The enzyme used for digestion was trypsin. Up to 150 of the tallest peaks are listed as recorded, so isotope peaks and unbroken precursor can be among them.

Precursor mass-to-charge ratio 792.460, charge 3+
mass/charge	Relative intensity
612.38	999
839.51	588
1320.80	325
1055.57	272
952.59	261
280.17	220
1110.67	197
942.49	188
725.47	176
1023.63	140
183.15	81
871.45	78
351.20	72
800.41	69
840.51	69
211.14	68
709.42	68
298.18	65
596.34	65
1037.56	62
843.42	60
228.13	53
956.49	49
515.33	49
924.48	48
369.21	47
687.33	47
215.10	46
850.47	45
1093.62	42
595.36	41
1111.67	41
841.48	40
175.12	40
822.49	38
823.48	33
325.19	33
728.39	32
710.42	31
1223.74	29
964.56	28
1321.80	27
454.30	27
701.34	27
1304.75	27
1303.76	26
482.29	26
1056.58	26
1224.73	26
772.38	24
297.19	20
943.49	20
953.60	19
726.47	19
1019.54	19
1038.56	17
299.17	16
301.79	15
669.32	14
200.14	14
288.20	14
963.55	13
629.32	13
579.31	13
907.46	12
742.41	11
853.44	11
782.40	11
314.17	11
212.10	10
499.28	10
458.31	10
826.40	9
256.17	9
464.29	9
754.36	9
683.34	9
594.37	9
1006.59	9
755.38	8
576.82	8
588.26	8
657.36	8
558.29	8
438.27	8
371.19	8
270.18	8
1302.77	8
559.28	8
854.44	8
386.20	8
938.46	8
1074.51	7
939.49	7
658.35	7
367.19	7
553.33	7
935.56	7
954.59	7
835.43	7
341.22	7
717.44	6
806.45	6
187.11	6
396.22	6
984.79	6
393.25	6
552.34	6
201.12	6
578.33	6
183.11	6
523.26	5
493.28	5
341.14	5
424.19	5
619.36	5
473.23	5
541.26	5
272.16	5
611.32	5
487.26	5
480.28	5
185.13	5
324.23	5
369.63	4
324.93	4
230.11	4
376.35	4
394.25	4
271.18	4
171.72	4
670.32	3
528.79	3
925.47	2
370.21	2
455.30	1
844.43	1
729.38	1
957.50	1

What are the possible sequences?
VDVGSTQLAALPLSAINLPGGILR (99%)

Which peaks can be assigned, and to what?
612.38 [y6], 839.51 [y8], 1320.80 [y13], 1055.57 [b11], 952.59 [y9], 280.17 [internal PLS-H2O], 1110.67 [y11], 942.49 [b10], 725.47 [y7], 1023.63 [y10], 183.15 [internal LP-CO], 871.45 [b9], 800.41 [b8], 840.51 [y8 iso1], 211.14 [internal LP], 298.18 [internal PLS], 596.34 [internal PLSAIN], 1037.56 [b11-H2O], 228.13 [internal IN], 515.33 [y5], 924.48 [b10-H2O], 369.21 [internal PLSA], 687.33 [b7], 215.10 [b2], 595.36 [y6-NH3], 1111.67 [y11 iso1], 175.12 [y1], 822.49 [y8-NH3], 325.19 [internal NLP], 1223.74 [y12], 1321.80 [y13 iso1], 1056.58 [b11 iso1], 1224.73 [y12 iso1], 943.49 [b10 iso1], 953.60 [y9 iso1], 726.47 [y7 iso1], 1038.56 [b11-H2O iso1], 299.17 [internal AIN], 669.32 [b7-H2O], 200.14 [internal IN-CO], 288.20 [y2], 853.44 [b9-H2O], 782.40 [b8-H2O], 314.17 [b3], 212.10 [internal PGG], 458.31 [y4], 256.17 [internal LAA], 438.27 [internal INLP], 371.19 [b4], 559.28 [b6], 854.44 [b9-H2O iso1], 386.20 [internal SAIN], 935.56 [y9-NH3], 341.22 [internal INL], 717.44 [y14^2], 187.11 [a2], 201.12 [internal LS], 183.11 [internal LS-H2O], 541.26 [b6-H2O], 185.13 [internal LA], 324.23 [internal LPL], 230.11 [internal TQ], 271.18 [y2-NH3], 670.32 [b7-H2O iso1], 925.47 [b10-H2O iso1], 370.21 [internal PLSA iso1]